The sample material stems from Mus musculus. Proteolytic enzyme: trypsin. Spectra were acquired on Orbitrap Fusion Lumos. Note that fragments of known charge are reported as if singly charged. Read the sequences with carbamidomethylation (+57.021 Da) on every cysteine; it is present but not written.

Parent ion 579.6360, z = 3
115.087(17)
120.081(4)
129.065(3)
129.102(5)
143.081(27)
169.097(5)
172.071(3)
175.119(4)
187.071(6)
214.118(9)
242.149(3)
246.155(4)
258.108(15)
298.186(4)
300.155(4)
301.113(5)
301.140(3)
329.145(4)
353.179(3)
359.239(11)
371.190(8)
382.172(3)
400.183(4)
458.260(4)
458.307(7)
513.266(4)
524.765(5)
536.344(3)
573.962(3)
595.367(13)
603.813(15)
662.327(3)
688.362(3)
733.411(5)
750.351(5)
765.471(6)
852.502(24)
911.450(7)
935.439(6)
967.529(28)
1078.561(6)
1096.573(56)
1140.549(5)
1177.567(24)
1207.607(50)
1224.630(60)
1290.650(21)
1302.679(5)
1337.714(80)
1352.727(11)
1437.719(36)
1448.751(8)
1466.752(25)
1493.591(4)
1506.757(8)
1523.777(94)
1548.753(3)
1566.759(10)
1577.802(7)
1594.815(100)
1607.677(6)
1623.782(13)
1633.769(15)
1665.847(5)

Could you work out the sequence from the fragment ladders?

The neutral mass of the precursor (m/z 579.6360, 3+) is 1735.886 Da.

y-ion ladder, read starting at the C-terminus, from H2O plus a proton (19.018):
y1 175.119: +156.101 = R
y2 246.155: +71.036 = A
y3 359.239: +113.084 = L/I
y4 458.307: +99.068 = V
y5 595.367: +137.060 = H
y7 765.471: +170.104 = maybe A + V, or G + L/I; order not shown
y8 852.502: +87.031 = S
y9 967.529: +115.027 = D
y10 1096.573: +129.044 = E
y11 1224.630: +128.057 = Q
y12 1337.714: +113.084 = L/I
y13 1466.752: +129.038 = E
y14 1523.777: +57.025 = G
y15 1594.815: +71.038 = A
y16 1665.847: +71.032 = A
Remaining mass between the last y ion and MH+: 71.05 = A

b ladder from the N-terminus, baseline proton = 1.007:
b2 143.081: +142.074 = possibly A + A
b3 214.118: +71.037 = A
b 400.183: +186.065 = maybe W, or A + D, or E + G; order not shown
b 513.266: +113.083 = L/I

That gives AAAGELQEDS[gap 170.104]HVLAR; these steps do not settle the rest. I and L are not distinguished.

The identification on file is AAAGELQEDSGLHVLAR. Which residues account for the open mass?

- GL: calculated 170.106, observed 170.104
Peptide mass: 1735.885 Da (calculated).

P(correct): 99%
Ion assignments: 115.087 is a2, 129.065 is internal AG, 143.081 is b2, 175.119 is y1, 187.071 is internal GE, 214.118 is b3, 242.149 is internal LQ, 246.155 is y2, 258.108 is internal QE, 298.186 is y5++, 300.155 is internal GEL, 329.145 is internal AAGE, 353.179 is internal ELQ-H2O, 359.239 is y3, 371.190 is internal ELQ, 382.172 is b5-H2O, 400.183 is b5, 458.307 is y4, 513.266 is b6, 573.962 is prec-NH3+++, 595.367 is y5, 603.813 is y11-H2O++, 765.471 is y7, 852.502 is y8, 967.529 is y9, 1078.561 is y10-H2O, 1096.573 is y10, 1207.607 is y11-NH3, 1224.630 is y11, 1337.714 is y12, 1448.751 is y13-H2O, 1466.752 is y13, 1506.757 is y14-NH3, 1523.777 is y14, 1577.802 is y15-NH3, 1594.815 is y15, 1665.847 is y16